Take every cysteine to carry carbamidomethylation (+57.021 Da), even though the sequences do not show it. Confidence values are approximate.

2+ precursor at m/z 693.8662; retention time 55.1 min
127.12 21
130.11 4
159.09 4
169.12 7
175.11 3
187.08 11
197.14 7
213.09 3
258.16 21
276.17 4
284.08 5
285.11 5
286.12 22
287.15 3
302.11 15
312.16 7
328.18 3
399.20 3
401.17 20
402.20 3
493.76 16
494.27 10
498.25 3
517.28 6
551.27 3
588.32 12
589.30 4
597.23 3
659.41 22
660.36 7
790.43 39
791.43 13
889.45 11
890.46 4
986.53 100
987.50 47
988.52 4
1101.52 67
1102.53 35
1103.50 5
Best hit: LRMPYEVPEPR (prob. 0.65)
Observed mass: 1385.718 Da
Identified fragments: 175.11 y(1); 401.17 y(3) or b(3); 493.76 y(8)^2 or b(8)^2; 597.23 y(5); 790.43 b(6); 791.43 b(6) M+1; 889.45 y(7) or b(7); 986.53 y(8); 987.50 y(8) M+1

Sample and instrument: Surface-seawater microbial communities were sampled at five major sites along a tropical Pacific transect running from iron-limited to nitrogen-limited waters, alongside nutrient-addition bioassays and fluorescence measurements. The metaproteomes, focused on Prochlorococcus nutrient-stress and photosystem proteins, were compared across the iron-to-nitrogen limitation transition. Sample details: organism: marine plankton community; material: filtered near-surface seawater particles. Proteolysis: trypsin. Note that the data were acquired on Orbitrap Fusion with HCD fragmentation. Low-resolution MS/MS; allow 0.5 m/z on fragment masses.